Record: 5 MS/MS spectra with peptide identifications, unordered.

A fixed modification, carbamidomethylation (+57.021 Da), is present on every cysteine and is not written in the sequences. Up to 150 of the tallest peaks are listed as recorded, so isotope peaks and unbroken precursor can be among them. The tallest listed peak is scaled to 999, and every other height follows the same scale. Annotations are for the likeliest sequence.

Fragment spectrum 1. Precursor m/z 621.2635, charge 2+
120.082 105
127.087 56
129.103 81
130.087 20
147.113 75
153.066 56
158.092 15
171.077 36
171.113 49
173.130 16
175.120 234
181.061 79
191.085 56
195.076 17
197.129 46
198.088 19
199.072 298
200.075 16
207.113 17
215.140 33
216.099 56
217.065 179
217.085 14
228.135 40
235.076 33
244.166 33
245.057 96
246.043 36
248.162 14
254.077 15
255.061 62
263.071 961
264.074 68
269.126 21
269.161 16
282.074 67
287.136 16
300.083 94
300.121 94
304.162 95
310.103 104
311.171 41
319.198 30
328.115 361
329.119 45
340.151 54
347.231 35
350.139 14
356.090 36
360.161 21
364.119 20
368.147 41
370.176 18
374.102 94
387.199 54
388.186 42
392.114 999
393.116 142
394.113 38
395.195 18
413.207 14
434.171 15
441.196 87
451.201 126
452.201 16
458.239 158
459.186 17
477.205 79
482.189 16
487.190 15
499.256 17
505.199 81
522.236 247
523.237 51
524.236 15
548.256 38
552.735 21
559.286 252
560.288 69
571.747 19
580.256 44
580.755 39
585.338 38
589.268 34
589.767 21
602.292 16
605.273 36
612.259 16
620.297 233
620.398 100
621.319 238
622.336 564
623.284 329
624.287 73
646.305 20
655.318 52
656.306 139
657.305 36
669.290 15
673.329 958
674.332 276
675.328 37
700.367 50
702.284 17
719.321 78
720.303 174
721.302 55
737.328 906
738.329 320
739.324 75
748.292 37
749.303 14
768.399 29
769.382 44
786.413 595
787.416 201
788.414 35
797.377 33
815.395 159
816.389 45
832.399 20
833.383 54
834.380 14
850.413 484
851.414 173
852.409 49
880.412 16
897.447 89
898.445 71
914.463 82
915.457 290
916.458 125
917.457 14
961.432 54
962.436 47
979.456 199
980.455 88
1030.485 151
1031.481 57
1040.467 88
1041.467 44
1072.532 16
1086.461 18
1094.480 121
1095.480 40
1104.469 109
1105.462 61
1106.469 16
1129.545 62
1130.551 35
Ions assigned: 175.120 -> y1 +R; 304.162 -> y2 +E; 451.201 -> y3 +M(ox); 522.236 -> y4 +A; 623.284 -> y5 +T; 737.328 -> y6 +N; 850.413 -> y7 +I; 979.456 -> y8 +E; 1094.480 -> y9 +D; 263.071 -> b2 +M(ox)D; 392.114 -> b3 +E; 505.199 -> b4 +I; 158.092 -> y1-NH3; 287.136 -> y2-NH3; 387.199 -> y3-CH4SO; 434.171 -> y3-NH3; 458.239 -> y4-CH4SO; 559.286 -> y5-CH4SO; 605.273 -> y5-H2O; 673.329 -> y6-CH4SO; 719.321 -> y6-H2O; 720.303 -> y6-NH3; 360.161 -> y6-H2O^2; 786.413 -> y7-CH4SO; 832.399 -> y7-H2O; 833.383 -> y7-NH3; 915.457 -> y8-CH4SO; 1030.485 -> y9-CH4SO; 199.072 -> b2-CH4SO; 245.057 -> b2-H2O; 328.115 -> b3-CH4SO; 374.102 -> b3-H2O; 487.190 -> b4-H2O; 702.284 -> b6-H2O; 235.076 -> a2; 364.119 -> a3; 477.205 -> a4; 589.268 -> prec-CH4SO^2; 612.259 -> prec-H2O^2; 198.088 -> NT-H2O internal; 216.099 -> NT internal; 228.135 -> IN internal; 200.075 -> b2-CH4SO isotope; 264.074 -> b2 isotope; 329.119 -> b3-CH4SO isotope; 393.116 -> b3 isotope; 452.201 -> y3 isotope; 523.237 -> y4 isotope; 524.236 -> y4 2nd isotope; 560.288 -> y5-CH4SO isotope; 589.767 -> prec-CH4SO^2 isotope; 624.287 -> y5 isotope; 674.332 -> y6-CH4SO isotope; 721.302 -> y6-NH3 isotope; 738.329 -> y6 isotope; 787.416 -> y7-CH4SO isotope; 788.414 -> y7-CH4SO 2nd isotope; 834.380 -> y7-NH3 isotope; 851.414 -> y7 isotope; 916.458 -> y8-CH4SO isotope; 917.457 -> y8-CH4SO 2nd isotope; 980.455 -> y8 isotope; 1031.481 -> y9-CH4SO isotope; 1095.480 -> y9 isotope
Possible identities:
  M(ox)DEINTAM(ox)ER: very strong, 99%
Modified residues: oxidation on M1 and oxidation on M8
Elemental formula: C47H80N14O21S2
Mass error: +4.9 ppm
Share of listed intensity explained: 68%
Cleavages seen: 9 of 9
Measured neutral mass: 1240.512 Da

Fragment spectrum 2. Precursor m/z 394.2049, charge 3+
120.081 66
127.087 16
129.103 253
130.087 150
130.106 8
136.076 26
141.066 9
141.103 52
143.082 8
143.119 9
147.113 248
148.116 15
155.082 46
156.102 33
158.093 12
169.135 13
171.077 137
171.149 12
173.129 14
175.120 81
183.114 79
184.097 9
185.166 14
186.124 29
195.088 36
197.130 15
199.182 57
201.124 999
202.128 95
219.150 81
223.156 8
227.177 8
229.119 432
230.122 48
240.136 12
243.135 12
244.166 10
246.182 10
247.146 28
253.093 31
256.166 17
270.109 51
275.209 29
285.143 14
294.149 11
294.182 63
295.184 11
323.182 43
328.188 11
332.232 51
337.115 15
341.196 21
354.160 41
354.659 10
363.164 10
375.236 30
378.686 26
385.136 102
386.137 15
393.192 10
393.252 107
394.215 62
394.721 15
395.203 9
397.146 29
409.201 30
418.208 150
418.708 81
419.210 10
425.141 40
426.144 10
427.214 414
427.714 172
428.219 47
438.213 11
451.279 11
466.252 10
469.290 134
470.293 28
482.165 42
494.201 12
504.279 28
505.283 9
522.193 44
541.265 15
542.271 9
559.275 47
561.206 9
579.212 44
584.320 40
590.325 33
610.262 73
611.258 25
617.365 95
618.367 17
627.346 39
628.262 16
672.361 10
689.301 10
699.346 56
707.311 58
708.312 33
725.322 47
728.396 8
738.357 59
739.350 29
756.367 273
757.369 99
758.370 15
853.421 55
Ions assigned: 147.113 -> y1 +K; 275.209 -> y2 +K; 332.232 -> y3 +G; 469.290 -> y4 +H; 584.320 -> y5 +D; 699.346 -> y6 +D; 756.367 -> y7 +G; 378.686 -> y7^2; 853.421 -> y8 +P; 427.214 -> y8^2; 285.143 -> y8^3; 229.119 -> b2 +DL; 328.188 -> b3 +V; 129.103 -> y1-H2O; 130.087 -> y1-NH3; 451.279 -> y4-H2O; 738.357 -> y7-H2O; 418.208 -> y8-H2O^2; 201.124 -> a2; 127.087 -> PG-CO internal; 155.082 -> PG internal; 169.135 -> VP-CO internal; 186.124 -> GK internal; 195.088 -> HG internal; 197.130 -> VP internal; 253.093 -> DH internal; 270.109 -> PGD internal; 323.182 -> HGK internal; 385.136 -> PGDD internal; 425.141 -> GDDH internal; 438.213 -> DHGK internal; 522.193 -> PGDDH internal; 130.106 -> y1-H2O isotope; 148.116 -> y1 isotope; 202.128 -> a2 isotope; 230.122 -> b2 isotope; 386.137 -> PGDD internal isotope; 418.708 -> y8-H2O^2 isotope; 419.210 -> y8-H2O^2 2nd isotope; 426.144 -> GDDH internal isotope; 427.714 -> y8^2 isotope; 428.219 -> y8^2 2nd isotope; 470.293 -> y4 isotope; 757.369 -> y7 isotope; 758.370 -> y7 2nd isotope
Possible identities:
  DLVPGDDHGKK: very strong, 99%
Modified residues: none
Elemental formula: C50H81N15O18
Mass error: +3.8 ppm
Share of listed intensity explained: 69%
Cleavages seen: 9 of 10
Measured neutral mass: 1179.593 Da

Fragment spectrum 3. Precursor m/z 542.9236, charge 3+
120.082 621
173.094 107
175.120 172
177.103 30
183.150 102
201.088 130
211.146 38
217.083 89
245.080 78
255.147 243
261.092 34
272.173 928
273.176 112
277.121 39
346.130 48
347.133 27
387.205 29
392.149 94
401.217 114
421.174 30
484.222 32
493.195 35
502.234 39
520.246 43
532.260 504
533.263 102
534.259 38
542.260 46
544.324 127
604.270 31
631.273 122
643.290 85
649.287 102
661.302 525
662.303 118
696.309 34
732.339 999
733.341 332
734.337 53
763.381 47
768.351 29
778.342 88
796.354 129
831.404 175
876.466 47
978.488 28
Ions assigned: 175.120 -> y1 +R; 272.173 -> y2 +P; 401.217 -> y3 +E; 532.260 -> y4 +M; 661.302 -> y5 +E; 732.339 -> y6 +A; 831.404 -> y7 +V; 978.488 -> y8 +F; 520.246 -> b5; 649.287 -> b6 +E; 796.354 -> b7 +F; 255.147 -> y2-NH3; 643.290 -> y5-H2O; 387.205 -> b4-H2O; 502.234 -> b5-H2O; 631.273 -> b6-H2O; 778.342 -> b7-H2O; 173.094 -> AE-CO internal; 201.088 -> AE internal; 217.083 -> TD internal; 245.080 -> DE internal; 261.092 -> EM internal; 277.121 -> EF internal; 392.149 -> DEF internal; 421.174 -> GFTD internal; 493.195 -> FTDE internal; 120.082 -> immonium F; 273.176 -> y2 isotope; 533.263 -> y4 isotope; 662.303 -> y5 isotope; 733.341 -> y6 isotope
Possible identities:
  VGFTDEFVAEMEPR: very strong, 99%
Modified residues: none
Elemental formula: C72H107N17O24S
Mass error: +5.8 ppm
Share of listed intensity explained: 90%
Cleavages seen: 9 of 13
Measured neutral mass: 1625.749 Da

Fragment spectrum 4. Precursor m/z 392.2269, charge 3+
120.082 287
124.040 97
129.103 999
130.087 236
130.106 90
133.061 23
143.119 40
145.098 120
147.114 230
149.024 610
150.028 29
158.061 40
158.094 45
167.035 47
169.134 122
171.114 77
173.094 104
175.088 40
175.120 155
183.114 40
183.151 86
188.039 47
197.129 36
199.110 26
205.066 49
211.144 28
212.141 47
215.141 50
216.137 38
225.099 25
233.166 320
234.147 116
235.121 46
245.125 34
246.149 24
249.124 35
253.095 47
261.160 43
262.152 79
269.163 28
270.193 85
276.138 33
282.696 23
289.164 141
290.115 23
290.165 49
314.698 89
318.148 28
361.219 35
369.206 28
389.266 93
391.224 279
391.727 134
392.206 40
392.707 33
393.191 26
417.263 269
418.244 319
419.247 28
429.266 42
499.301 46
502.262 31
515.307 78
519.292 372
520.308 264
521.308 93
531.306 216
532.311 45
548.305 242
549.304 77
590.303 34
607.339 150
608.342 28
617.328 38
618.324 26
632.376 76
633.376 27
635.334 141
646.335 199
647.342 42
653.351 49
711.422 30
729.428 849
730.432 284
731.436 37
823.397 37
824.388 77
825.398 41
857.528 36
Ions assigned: 175.120 -> y1 +R; 262.152 -> y2 +S; 361.219 -> y3 +V; 418.244 -> y4 +G; 519.292 -> y5 +T; 632.376 -> y6 +I; 729.428 -> y7 +P; 857.528 -> y8 +K; 429.266 -> y8^2; 171.114 -> b2 +LG; 318.148 -> b3 +M(ox); 158.094 -> y1-NH3; 245.125 -> y2-NH3; 502.262 -> y5-NH3; 711.422 -> y7-H2O; 143.119 -> a2; 419.247 -> y4 isotope; 633.376 -> y6 isotope; 730.432 -> y7 isotope; 731.436 -> y7 2nd isotope
Possible identities:
  LGM(ox)KPITGVSR: very strong, 99%
Modified residues: oxidation on M3
Elemental formula: C50H91N15O15S
Mass error: +4.2 ppm
Share of listed intensity explained: 26%
Cleavages seen: 9 of 10
Measured neutral mass: 1173.659 Da

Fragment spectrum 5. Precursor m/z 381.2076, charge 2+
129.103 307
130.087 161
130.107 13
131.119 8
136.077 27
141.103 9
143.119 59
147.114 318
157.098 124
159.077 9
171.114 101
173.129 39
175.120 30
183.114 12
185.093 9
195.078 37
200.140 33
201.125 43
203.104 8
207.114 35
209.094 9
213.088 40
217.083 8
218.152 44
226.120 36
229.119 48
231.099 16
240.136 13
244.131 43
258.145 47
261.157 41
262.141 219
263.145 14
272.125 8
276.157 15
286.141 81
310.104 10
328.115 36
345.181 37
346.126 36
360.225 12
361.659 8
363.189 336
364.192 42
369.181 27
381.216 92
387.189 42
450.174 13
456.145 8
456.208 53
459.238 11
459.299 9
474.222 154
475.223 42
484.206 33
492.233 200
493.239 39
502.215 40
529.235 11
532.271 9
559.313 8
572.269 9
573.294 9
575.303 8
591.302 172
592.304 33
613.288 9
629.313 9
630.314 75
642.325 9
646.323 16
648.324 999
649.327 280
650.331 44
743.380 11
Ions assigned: 147.114 -> y1 +K; 262.141 -> y2 +D; 363.189 -> y3 +T; 492.233 -> y4 +E; 591.302 -> y5 +V; 648.324 -> y6 +G; 171.114 -> b2 +IG; 129.103 -> y1-H2O; 130.087 -> y1-NH3; 244.131 -> y2-H2O; 345.181 -> y3-H2O; 474.222 -> y4-H2O; 573.294 -> y5-H2O; 630.314 -> y6-H2O; 143.119 -> a2; 157.098 -> GV internal; 201.125 -> VE-CO internal; 203.104 -> ET-CO internal; 213.088 -> ET-H2O internal; 217.083 -> TD internal; 229.119 -> VE internal; 231.099 -> ET internal; 286.141 -> GVE internal; 328.115 -> ETD-H2O internal; 346.126 -> ETD internal; 387.189 -> GVET internal; 130.107 -> y1-H2O isotope; 263.145 -> y2 isotope; 364.192 -> y3 isotope; 475.223 -> y4-H2O isotope; 493.239 -> y4 isotope; 592.304 -> y5 isotope; 649.327 -> y6 isotope; 650.331 -> y6 2nd isotope
Possible identities:
  IGVETDK: very strong, 99%
Modified residues: none
Elemental formula: C32H56N8O13
Mass error: +5.2 ppm
Share of listed intensity explained: 83%
Cleavages seen: 6 of 6
Measured neutral mass: 760.401 Da

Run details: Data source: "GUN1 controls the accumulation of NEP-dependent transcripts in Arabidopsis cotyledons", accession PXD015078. Sample origin: Arabidopsis thaliana. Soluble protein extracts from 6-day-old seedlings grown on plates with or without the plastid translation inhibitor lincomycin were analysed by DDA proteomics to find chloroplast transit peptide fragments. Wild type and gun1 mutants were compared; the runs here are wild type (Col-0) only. Digestion protease: trypsin. The data come from Q Exactive.